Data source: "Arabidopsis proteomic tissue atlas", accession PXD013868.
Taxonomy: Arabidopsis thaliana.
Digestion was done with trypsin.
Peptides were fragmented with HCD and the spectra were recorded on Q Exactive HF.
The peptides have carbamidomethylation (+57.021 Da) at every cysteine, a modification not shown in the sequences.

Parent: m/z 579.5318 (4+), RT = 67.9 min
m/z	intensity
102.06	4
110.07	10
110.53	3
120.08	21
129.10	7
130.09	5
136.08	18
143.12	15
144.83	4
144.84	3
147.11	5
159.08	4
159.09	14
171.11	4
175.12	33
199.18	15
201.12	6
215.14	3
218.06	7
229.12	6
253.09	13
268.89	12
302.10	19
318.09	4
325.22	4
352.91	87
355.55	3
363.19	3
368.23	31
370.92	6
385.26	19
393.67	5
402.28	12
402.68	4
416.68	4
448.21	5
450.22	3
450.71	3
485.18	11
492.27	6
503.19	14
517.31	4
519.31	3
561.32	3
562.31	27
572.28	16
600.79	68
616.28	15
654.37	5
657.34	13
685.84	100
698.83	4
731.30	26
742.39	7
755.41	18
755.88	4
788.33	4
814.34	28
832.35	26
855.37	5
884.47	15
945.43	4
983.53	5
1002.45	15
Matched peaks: [(175.12, "y1 +R"), (402.28, "y3 +KV"), (517.31, "y4 +D"), (654.37, "y5 +H"), (884.47, "y7 +ET"), (983.53, "y8 +V"), (492.27, "y8++"), (572.28, "y9++ +C"), (600.79, "y10++ +G"), (657.34, "y11++ +L"), (685.84, "y12++ +G"), (742.39, "y13++ +I"), (253.09, "b2 +DH"), (503.19, "b4 +SY"), (616.28, "b5 +I"), (731.30, "b6 +D"), (832.35, "b7 +T"), (416.68, "b7++"), (945.43, "b8 +I"), (1002.45, "b9 +G"), (385.26, "y3-NH3"), (485.18, "b4-H2O"), (814.34, "b7-H2O"), (143.12, "int IG-CO"), (171.11, "int IG"), (201.12, "int ID-CO"), (215.14, "int TI"), (218.06, "int GC"), (229.12, "int ID"), (102.06, "imm. E"), (110.07, "imm. H"), (136.08, "imm. Y")]
Possible identities:
  DHSYIDTIGLGCVETHDKVR (0.99)
Chemical formula: C98H155N29O34S; Precursor error: -1.3 ppm; Residues whose order the peaks leave open: D1-H2, S3-Y4, E14-T15, K18-V19